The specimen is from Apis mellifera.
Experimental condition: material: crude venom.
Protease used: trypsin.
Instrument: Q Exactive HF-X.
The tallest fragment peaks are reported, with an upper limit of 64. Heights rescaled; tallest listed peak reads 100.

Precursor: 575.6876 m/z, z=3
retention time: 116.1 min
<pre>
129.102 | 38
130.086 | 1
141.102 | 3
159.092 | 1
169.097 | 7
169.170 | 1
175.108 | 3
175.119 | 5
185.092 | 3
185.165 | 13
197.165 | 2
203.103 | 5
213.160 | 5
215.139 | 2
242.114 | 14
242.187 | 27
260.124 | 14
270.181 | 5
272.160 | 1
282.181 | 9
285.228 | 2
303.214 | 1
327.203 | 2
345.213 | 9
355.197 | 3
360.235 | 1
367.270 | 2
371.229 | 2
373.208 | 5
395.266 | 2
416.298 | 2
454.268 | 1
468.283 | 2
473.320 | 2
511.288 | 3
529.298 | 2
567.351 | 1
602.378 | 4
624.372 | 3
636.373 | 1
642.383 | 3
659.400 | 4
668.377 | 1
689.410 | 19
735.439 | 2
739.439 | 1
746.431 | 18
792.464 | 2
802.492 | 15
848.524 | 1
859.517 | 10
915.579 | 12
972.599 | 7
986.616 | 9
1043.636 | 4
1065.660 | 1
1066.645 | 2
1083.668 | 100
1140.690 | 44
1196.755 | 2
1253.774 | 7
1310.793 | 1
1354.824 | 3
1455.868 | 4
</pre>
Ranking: {"[Carbamidomethyl]-VLTTGLPALISWIKR": "70%"}
Peak assignments: {"175.12": "y1", "303.21": "y2", "416.30": "y3", "602.38": "y4", "689.41": "y5", "802.49": "y6", "915.58": "y7", "986.62": "y8", "1083.67": "y9", "1196.76": "y10", "1253.77": "y11", "1354.82": "y12", "1455.87": "y13", "270.18": "b2", "371.23": "b3", "529.30": "b5", "642.38": "b6", "739.44": "b7", "1065.66": "y9-H2O", "1066.65": "y9-NH3", "454.27": "b4-H2O", "511.29": "b5-H2O", "624.37": "b6-H2O", "792.46": "b8-H2O", "129.10": "a1", "242.19": "a2", "141.10": "internal PA-CO", "169.10": "internal PA", "175.11": "internal TT-CO", "185.09": "internal TT-H2O", "203.10": "internal TT", "215.14": "internal LT", "242.11": "internal TTG-H2O", "260.12": "internal TTG", "272.16": "internal TGL", "282.18": "internal LPA", "373.21": "internal LTTG", "395.27": "internal LPAL", "668.38": "internal PALISW", "159.09": "imm(W)"}